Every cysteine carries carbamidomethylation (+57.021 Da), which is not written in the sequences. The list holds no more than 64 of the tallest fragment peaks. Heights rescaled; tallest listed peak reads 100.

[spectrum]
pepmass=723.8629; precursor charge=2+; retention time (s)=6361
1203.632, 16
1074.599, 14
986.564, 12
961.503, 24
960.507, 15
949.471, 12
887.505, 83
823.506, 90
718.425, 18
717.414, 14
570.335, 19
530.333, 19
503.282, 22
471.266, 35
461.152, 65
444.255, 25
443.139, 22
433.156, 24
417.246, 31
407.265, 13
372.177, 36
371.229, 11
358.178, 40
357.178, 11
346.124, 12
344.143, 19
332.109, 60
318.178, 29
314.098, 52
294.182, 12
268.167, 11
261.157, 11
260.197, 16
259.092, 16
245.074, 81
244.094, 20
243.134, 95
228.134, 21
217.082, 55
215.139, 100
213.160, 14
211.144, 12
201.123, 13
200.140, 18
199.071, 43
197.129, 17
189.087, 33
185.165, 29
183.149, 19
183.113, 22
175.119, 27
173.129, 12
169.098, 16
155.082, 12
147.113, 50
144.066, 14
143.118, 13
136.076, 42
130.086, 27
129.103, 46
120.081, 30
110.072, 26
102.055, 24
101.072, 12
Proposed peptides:
#1 DTDEVPM[+15.9949]ILVGNK, 80%
#2 DTEDVPM[+15.9949]ILVGNK, 10%
#3 DTDEVP[+15.9949]MILVGNK, 5%
Protein: Ras-related protein Rap-1 (rap-1, Q18246)
Protein positions: 105-117
Species: Caenorhabditis elegans
Observed mass: 1445.711 Da
Interpreted peaks for the first candidate:
m/z 102.055: imm(E)
m/z 129.103: y1-H2O+
m/z 130.086: y1-NH3+
m/z 147.113: y1+
m/z 189.087: a2+
m/z 199.071: b2-H2O+
m/z 217.082: b2+
m/z 261.157: y2+
m/z 314.098: b3-H2O+
m/z 318.178: y3+
m/z 332.109: b3+
m/z 344.143: internal DEV
m/z 346.124: internal TDE
m/z 358.178: internal PM[+15.9949]I
m/z 417.246: y4+
m/z 433.156: a4+
m/z 443.139: b4-H2O+
m/z 444.255: y8++
m/z 461.152: b4+
m/z 471.266: internal PM[+15.9949]IL
m/z 530.333: y5+
m/z 570.335: internal PM[+15.9949]ILV
m/z 823.506: y8-CH4SO+
m/z 887.505: y8+
m/z 986.564: y9+

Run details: Organisms in this study: Caenorhabditis elegans and Homo sapiens. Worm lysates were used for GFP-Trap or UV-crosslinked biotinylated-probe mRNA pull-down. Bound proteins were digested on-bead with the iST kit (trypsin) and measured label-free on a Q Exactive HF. Digestion of the proteins employed trypsin. The instrument in this experiment was Q Exactive HF; ions were fragmented by HCD.